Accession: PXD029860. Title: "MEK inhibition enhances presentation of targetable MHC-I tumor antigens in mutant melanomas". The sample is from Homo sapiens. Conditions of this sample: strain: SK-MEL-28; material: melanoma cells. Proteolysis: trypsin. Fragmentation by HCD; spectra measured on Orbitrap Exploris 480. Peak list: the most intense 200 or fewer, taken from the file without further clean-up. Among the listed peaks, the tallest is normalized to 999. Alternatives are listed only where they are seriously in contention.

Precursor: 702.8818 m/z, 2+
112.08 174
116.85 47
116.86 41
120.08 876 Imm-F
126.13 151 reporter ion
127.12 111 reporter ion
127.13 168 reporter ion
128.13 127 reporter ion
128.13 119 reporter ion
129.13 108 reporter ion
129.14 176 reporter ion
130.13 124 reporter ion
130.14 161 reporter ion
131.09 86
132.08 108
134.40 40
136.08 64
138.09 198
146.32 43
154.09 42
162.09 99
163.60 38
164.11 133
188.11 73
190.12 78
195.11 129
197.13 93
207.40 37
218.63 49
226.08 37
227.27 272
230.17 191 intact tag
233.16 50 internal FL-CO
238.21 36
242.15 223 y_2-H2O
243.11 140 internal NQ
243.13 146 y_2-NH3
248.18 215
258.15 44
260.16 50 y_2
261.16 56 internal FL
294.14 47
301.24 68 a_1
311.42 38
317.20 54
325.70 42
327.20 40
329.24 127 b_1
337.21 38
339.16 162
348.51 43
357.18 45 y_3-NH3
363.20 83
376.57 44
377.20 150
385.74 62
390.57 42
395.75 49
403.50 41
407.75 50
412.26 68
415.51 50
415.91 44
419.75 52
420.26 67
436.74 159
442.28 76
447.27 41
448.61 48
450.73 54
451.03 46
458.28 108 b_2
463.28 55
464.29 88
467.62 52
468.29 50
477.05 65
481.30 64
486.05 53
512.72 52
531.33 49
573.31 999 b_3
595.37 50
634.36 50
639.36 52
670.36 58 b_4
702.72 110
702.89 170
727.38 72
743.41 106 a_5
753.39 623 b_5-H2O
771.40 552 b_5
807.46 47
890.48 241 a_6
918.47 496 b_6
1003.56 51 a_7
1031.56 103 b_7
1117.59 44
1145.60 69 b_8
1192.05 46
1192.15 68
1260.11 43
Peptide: [TMT6plex]-VEDPTFLNQL
Estimated probability: 99%
PTMs: a TMT 6/10/11-plex tag on the N-terminus | Source protein: Cytoplasmic dynein 1 heavy chain 1 (DYNC1H1, Q14204) | Location: 236-245